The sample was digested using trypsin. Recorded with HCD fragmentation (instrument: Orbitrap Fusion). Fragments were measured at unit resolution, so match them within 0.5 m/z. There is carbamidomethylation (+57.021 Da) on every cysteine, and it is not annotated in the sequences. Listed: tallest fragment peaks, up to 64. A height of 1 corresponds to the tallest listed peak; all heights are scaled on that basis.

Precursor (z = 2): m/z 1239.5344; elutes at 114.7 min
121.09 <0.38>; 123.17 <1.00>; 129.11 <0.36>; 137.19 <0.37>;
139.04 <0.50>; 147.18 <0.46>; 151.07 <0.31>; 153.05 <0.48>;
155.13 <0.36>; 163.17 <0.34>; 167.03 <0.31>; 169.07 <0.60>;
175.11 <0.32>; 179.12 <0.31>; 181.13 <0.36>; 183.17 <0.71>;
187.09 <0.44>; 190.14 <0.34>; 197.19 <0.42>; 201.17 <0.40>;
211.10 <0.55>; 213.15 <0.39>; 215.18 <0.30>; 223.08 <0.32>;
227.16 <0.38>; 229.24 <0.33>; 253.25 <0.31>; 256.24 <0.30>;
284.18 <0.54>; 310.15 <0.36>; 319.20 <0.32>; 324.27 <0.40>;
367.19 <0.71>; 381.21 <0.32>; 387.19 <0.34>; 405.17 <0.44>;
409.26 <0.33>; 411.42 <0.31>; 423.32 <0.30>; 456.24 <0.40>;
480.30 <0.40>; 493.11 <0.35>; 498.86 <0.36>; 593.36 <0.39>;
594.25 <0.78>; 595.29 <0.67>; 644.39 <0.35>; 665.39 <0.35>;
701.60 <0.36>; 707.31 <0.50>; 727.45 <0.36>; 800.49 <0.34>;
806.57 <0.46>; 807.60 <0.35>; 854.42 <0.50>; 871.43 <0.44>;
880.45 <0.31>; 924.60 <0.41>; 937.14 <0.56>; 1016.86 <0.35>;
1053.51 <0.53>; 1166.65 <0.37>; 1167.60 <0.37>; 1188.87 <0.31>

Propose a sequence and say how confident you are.
1. (+42.01)-M(+15.99)ECDLM(+15.99)ETDILESLEDLGYK [almost certain]

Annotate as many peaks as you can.
| m/z | ion |
|---|---|
| 594.25 | b(4) |
| 367.19 | y(3) |
| 1053.51 | y(9) |
| 854.42 | b(6) |
| 707.31 | b(5) |
| 147.18 | y(1) |
| 924.60 | y(8) |
| 480.30 | y(4) |
| 1166.65 | y(10) |
| 310.15 | y(2) |
| 190.14 | b(1) |
| 319.20 | b(2) |

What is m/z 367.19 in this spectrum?
Peak m/z 367.19 -> y(3): the last 3 residues (GYK), charge 1+.